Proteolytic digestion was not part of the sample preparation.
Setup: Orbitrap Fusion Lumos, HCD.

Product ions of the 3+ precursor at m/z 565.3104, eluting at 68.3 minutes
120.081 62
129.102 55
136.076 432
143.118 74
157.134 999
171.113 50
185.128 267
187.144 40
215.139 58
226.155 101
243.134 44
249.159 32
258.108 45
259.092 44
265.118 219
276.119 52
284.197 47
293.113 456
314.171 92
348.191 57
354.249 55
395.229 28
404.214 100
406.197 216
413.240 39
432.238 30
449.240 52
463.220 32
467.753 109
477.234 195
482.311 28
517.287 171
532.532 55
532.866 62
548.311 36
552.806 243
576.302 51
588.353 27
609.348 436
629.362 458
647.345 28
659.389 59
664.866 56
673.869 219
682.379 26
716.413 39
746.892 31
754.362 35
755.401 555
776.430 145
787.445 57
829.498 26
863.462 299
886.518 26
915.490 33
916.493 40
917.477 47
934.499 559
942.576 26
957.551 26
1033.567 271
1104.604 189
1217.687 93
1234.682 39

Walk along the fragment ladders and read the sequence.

For the precursor at m/z 565.3104 in charge state 3+, the neutral mass is 1692.909 Da.

The y series goes from the C-terminus, and its starting value is water plus a proton (19.018):
y2 276.119: +257.101 = a gap that could be A + W, or E + Q
y3 404.214: +128.095 = K
y5 629.362: +225.148 = a gap that could be K + P
y6 776.430: +147.068 = F
y7 863.462: +87.032 = S
y8 934.499: +71.037 = A
y9 1033.567: +99.068 = V
y10 1104.604: +71.037 = A
y11 1217.687: +113.083 = L/I
Between the last y ion and the whole peptide (MH+): 476.23 = a gap that this step does not resolve

Series: b; read from: N-terminus; start: a proton (1.007):
b2 185.128: +184.121 = a gap that could be A + L/I
b3 348.191: +163.063 = Y
b4 477.234: +129.043 = E

Putting the steps together: <gap 184.121>YELAVASF<gap 225.148>K<gap 257.101>. This is not a full sequence. Each L may be isoleucine.

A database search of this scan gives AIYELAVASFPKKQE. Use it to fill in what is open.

- AI: calculated 184.121, observed 184.121
- PK: calculated 225.148, observed 225.148
- QE: calculated 257.101, observed 257.101
Total: 1692.909 Da calculated, 1692.909 Da from the precursor.

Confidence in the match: 0.99
Assigned peaks: 120.081 = immonium F; 136.076 = immonium Y; 143.118 = AV-CO internal; 157.134 = a(2); 171.113 = AV internal; 185.128 = b(2); 215.139 = EL-CO internal; 226.155 = PK internal; 243.134 = EL internal; 258.108 = y(2)-H2O; 259.092 = y(2)-NH3; 265.118 = YE-CO internal; 276.119 = y(2); 284.197 = LAV internal; 293.113 = YE internal; 314.171 = ELA internal; 348.191 = b(3); 354.249 = PKK internal; 404.214 = y(3); 406.197 = IYE internal; 413.240 = ELAV internal; 432.238 = y(7)^2+; 449.240 = a(4); 467.753 = y(8)^2+; 477.234 = b(4); 482.311 = PKKQ internal; 517.287 = y(9)^2+; 552.806 = y(10)^2+; 609.348 = y(11)^2+; 629.362 = y(5); 664.866 = y(12)-H2O^2+; 673.869 = y(12)^2+; 746.892 = y(13)-NH3^2+; 755.401 = y(13)^2+; 776.430 = y(6); 863.462 = y(7); 916.493 = y(8)-H2O; 917.477 = y(8)-NH3; 934.499 = y(8); 1033.567 = y(9); 1104.604 = y(10); 1217.687 = y(11)